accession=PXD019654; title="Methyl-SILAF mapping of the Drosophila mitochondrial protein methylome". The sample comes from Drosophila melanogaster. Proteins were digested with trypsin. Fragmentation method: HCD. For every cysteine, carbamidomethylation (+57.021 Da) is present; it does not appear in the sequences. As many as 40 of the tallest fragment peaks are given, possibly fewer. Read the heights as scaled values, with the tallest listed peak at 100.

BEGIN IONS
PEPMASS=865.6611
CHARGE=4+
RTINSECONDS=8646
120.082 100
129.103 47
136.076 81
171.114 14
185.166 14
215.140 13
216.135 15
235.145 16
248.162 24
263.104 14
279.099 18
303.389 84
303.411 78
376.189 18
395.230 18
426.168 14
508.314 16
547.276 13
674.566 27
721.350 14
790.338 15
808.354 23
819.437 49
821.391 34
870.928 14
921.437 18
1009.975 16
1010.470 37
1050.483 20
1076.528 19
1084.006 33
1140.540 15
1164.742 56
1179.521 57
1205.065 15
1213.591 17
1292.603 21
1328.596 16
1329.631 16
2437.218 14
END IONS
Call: SKTTETCIEELFDYVAELDHCVSHSLFTK
Confidence: strong
Mods: only the fixed ones
Chemical formula: C151H231N37O52S2
Intensity explained: 52%
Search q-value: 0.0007
Neutral mass: 3458.615 Da
Order taken from the database: S1-K2, T3-E5, T6-C7, F12-V22, S23-S25, T28-K29
Annotation:
- y2, 248.16
- y3, 395.23
- y4, 508.31
- y7, 819.44
- b2, 216.14
- b5, 547.28
- b7, 808.35
- b8, 921.44
- b9, 1050.48
- b10, 1179.52
- b11, 1292.60
- y1-H2O, 129.10
- b7-H2O, 790.34
- internal VA, 171.11
- internal FD, 263.10
- internal DY, 279.10
- internal LFD, 376.19
- internal FDY, 426.17
- imm F, 120.08
- imm Y, 136.08